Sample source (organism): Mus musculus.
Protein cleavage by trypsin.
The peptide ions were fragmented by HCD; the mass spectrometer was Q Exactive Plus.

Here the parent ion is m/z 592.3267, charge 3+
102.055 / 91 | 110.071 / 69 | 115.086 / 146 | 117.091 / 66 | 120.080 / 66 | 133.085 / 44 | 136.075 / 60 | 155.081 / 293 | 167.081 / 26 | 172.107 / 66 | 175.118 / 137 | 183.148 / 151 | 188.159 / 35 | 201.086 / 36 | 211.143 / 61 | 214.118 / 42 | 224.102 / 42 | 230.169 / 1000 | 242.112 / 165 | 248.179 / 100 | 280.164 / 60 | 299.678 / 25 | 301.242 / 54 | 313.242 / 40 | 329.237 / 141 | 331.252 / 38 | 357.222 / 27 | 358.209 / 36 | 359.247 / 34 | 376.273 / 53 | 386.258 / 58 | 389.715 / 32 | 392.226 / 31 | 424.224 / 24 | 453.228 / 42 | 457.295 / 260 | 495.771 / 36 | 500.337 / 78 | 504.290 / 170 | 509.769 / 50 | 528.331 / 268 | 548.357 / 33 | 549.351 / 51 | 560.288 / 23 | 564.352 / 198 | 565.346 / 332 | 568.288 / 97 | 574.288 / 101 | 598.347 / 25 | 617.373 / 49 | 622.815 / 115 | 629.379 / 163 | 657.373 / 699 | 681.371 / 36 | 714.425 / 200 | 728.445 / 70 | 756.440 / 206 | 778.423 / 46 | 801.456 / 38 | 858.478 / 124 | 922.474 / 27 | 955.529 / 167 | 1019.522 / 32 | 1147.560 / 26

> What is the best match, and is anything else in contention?
[TMT6plex]-VQAEVPGSPIFVM[Oxidation]R
Est. probability: 0.99

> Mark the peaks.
{"175.118": "y(1) +R", "568.288": "y(4) +FVM[Oxidation]", "681.371": "y(5) +I", "778.423": "y(6) +P", "389.715": "y(6)^2", "922.474": "y(8) +GS", "1019.522": "y(9) +P", "329.237": "b(1) +[TMT6plex]-V", "457.295": "b(2) +Q", "528.331": "b(3) +A", "657.373": "b(4) +E", "756.440": "b(5) +V", "357.222": "y(3)-CH4SO", "504.290": "y(4)-CH4SO", "617.373": "y(5)-CH4SO", "714.425": "y(6)-CH4SO", "801.456": "y(7)-CH4SO", "424.224": "y(7)-H2O^2", "858.478": "y(8)-CH4SO", "453.228": "y(8)-NH3^2", "955.529": "y(9)-CH4SO", "301.242": "a(1)", "500.337": "a(3)", "629.379": "a(4)", "728.445": "a(5)", "224.102": "internal PGS-H2O", "242.112": "internal PGS", "358.209": "internal PIF", "102.055": "imm. E", "120.080": "imm. F", "230.169": "cleaved tag"}

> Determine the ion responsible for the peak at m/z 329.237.
The identity of the m/z 329.237 peak is b(1): the first residue (V), charge 1+.

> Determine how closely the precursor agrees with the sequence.
Error -3.8 ppm vs. calculated m/z 592.3290.

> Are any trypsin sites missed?
Missed cleavages: none.

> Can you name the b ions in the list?
b1, b2, b3, b4 and b5.